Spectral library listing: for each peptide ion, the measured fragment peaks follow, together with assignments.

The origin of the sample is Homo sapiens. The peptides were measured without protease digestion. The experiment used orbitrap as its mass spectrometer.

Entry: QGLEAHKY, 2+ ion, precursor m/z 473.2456
70.065 3; 84.045 3 imm(E-H2O); 84.082 6 imm(K-NH3); 86.097 14 imm(L/I); 101.072 3 a1
102.056 4 imm(E); 110.072 6 imm(H); 112.087 5; 124.087 1; 129.103 10
136.076 5 imm(Y); 140.082 1; 143.118 1; 157.109 3; 165.055 1
168.077 2 b2-H2O; 169.061 1 b2-NH3; 182.082 3 y1; 186.088 2 b2; 209.104 3
243.129 4; 254.150 3; 260.155 1; 266.162 4; 271.123 2
282.146 2 b3-NH3; 288.150 2; 293.150 1 y2-NH3; 310.177 8 y2; 337.198 2 internal-AHK
338.147 2 internal-EAH; 382.709 2 b7(2+); 383.196 1; 388.213 2; 399.183 3
400.213 2 y7-H2O(2+); 410.205 2 b4-H2O; 411.186 2 b4-NH3; 416.208 13; 428.208 6
429.240 3; 445.235 100; 447.237 4 y3; 448.232 1; 456.203 8
466.243 2 internal-EAHK; 481.241 4 b5-H2O; 518.272 4 y4; 579.326 1; 590.306 4
591.296 1; 618.302 3 b6-H2O; 619.291 1 b6-NH3; 629.304 3 y5-H2O; 647.315 3 y5
746.386 11; 765.395 1; 817.421 1 y7; 909.445 3; 916.480 2
927.454 12
Confidence: very high, 99%